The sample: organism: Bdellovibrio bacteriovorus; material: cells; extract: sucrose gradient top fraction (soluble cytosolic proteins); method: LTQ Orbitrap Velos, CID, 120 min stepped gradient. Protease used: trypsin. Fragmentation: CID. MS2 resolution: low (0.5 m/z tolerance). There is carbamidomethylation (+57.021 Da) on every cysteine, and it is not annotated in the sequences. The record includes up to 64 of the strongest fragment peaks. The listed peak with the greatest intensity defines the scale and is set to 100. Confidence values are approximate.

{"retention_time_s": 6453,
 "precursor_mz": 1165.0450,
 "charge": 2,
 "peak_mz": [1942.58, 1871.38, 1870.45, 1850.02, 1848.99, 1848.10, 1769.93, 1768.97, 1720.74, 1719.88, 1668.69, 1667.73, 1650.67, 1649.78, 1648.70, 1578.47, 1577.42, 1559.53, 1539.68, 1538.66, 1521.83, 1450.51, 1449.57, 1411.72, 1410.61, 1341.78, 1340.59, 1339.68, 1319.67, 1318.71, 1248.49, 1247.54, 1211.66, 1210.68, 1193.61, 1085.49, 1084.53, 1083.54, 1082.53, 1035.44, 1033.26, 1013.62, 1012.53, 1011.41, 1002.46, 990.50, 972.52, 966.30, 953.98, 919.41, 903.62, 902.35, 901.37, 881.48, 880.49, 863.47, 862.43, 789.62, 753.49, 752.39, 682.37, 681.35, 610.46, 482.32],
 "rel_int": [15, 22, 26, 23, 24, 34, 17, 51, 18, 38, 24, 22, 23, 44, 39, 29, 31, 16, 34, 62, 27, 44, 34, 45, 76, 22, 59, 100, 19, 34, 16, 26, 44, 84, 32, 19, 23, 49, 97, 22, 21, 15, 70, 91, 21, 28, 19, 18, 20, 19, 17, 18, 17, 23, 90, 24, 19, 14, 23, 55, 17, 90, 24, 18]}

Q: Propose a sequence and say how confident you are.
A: IQM[Oxidation]ATTEQAEQAMQAAQTAYK - 99%

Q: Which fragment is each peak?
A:
- 482.32: y4
- 610.46: y5
- 681.35: y6
- 682.37: y6 M+1
- 752.39: y7
- 753.49: y7 M+1
- 862.43: y8-18
- 863.47: y8-17
- 880.49: y8
- 881.48: y8 M+1
- 901.37: b8-18
- 902.35: b8-17
- 919.41: b8
- 972.52: b9-18
- 990.50: b9
- 1011.41: y9
- 1012.53: y9 M+1
- 1082.53: y10
- 1083.54: y10 M+1
- 1210.68: y11
- 1211.66: y11 M+1
- 1247.54: b11
- 1248.49: b11 M+1
- 1318.71: b12
- 1319.67: b12 M+1
- 1339.68: y12
- 1340.59: y12 M+1
- 1410.61: y13
- 1411.72: y13 M+1
- 1449.57: b13
- 1538.66: y14
- 1539.68: y14 M+1
- 1559.53: b14-18
- 1648.70: b15
- 1667.73: y15
- 1668.69: y15 M+1
- 1719.88: b16
- 1720.74: b16 M+1
- 1768.97: y16
- 1769.93: y16 M+1

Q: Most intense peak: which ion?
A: m/z 1339.68 is labelled y12, which refers to the last 12 residues (EQAMQAAQTAYK), charge 1+.